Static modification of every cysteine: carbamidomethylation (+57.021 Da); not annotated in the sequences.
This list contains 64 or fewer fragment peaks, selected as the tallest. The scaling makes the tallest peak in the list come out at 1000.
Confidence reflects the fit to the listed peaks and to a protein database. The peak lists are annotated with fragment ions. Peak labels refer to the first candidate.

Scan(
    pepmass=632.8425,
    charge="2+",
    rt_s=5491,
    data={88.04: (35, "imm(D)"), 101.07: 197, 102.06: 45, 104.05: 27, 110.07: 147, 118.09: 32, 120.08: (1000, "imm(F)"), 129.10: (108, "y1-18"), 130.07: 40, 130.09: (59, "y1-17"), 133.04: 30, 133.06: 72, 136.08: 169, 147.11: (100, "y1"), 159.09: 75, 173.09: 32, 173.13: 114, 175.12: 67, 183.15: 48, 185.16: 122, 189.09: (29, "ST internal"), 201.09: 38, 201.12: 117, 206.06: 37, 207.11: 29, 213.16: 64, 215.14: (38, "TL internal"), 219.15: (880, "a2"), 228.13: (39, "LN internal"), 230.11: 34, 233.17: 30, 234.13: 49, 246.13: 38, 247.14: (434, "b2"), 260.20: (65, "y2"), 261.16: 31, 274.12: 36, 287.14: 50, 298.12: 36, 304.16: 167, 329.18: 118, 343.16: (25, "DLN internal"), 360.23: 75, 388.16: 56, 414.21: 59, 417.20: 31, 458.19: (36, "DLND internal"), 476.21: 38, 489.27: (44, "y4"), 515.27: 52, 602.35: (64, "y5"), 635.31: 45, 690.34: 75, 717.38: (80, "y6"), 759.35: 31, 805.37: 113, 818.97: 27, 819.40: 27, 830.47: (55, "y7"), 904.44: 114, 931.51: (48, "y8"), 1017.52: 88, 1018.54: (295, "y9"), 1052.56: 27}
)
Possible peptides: {"FVSTLDLNDIK": 0.99}
Mods: none; Elemental formula: C57H93N13O19; Precursor error: -0.5 ppm; Explained intensity: 54%; Bonds covered: 8 of 10; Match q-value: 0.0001; Observed mass: 1263.670 Da; Residues the ladder does not order: F1-V2, N8-D9

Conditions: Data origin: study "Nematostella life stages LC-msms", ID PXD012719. This sample is of Nematostella vectensis origin. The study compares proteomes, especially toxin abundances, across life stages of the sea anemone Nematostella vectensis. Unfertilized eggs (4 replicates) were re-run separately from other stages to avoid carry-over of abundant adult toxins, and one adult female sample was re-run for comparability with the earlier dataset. The protease here was trypsin. Instrument: Q Exactive, HCD.